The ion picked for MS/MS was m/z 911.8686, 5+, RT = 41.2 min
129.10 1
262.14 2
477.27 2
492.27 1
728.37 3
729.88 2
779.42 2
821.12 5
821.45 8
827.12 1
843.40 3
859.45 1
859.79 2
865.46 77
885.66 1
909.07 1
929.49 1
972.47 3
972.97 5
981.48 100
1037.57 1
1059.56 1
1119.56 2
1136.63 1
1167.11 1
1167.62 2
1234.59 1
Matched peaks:
262.14 → y2
477.27 → y4
492.27 → int PRTH
728.37 → b6
843.40 → b7
972.97 → b16-NH3++
981.48 → b16++
1037.57 → y9
1136.63 → y10
Assignment: [Acetyl]-SRQAKDDFLRHYTVSDPRTHPKGYTEYKVTAQFISKKD - 0.60; else something unlisted - 0.40

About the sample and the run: Species of origin: Homo sapiens. The peptide ions were fragmented by HCD.